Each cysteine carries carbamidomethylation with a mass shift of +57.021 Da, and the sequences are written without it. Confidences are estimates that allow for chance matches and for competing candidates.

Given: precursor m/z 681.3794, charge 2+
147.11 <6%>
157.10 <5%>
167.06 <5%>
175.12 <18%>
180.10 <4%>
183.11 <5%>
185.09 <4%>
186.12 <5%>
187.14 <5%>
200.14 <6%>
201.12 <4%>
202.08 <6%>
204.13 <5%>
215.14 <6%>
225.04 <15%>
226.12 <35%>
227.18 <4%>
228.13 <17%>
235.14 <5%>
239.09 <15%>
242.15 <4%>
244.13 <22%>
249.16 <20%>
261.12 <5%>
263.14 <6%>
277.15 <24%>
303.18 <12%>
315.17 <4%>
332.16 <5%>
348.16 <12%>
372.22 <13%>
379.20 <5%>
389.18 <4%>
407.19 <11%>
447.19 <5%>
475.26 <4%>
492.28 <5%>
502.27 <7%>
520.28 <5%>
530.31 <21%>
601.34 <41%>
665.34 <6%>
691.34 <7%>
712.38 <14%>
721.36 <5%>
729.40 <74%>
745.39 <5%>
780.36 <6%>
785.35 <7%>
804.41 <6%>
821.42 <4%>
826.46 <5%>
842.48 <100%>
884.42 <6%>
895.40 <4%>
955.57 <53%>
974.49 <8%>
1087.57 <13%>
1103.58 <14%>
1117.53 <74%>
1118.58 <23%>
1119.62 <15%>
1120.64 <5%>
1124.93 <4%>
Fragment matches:
175.12 → y1 +R
303.18 → y2 +Q
530.31 → y4 +NI
601.34 → y5 +A
729.40 → y6 +Q
842.48 → y7 +L
955.57 → y8 +L
244.13 → b3 +GSV
407.19 → b4 +Y
520.28 → b5 +L
712.38 → y6-17
226.12 → b3-18
389.18 → b4-18
502.27 → b5-18
379.20 → a4
200.14 → int(NI-28)
227.18 → int(LL)
228.13 → int(NI)
235.14 → int(VY-28)
242.15 → int(LQ)
249.16 → int(YL-28)
263.14 → int(VY)
277.15 → int(YL)
Proposed peptide: GSVYLLQANIQR
Reliability: 99%
Modifications: none
Molecular formula: C60H100N18O18
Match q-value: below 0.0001
Observed mass: 1360.744 Da
Stretches of unproven order: G1-V3, N9-I10

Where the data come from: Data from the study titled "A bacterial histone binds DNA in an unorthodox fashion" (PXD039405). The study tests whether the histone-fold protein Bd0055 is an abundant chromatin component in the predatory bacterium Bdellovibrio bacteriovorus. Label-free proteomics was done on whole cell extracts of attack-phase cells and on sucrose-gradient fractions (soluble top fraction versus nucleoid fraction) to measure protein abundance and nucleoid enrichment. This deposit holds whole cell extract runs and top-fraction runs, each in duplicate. Experimental condition: organism: Bdellovibrio bacteriovorus; material: cells; extract: whole cell extract; method: Q Exactive, HCD, 120 min gradient. Proteolytic enzyme: trypsin. The technique used to fragment the peptides was HCD.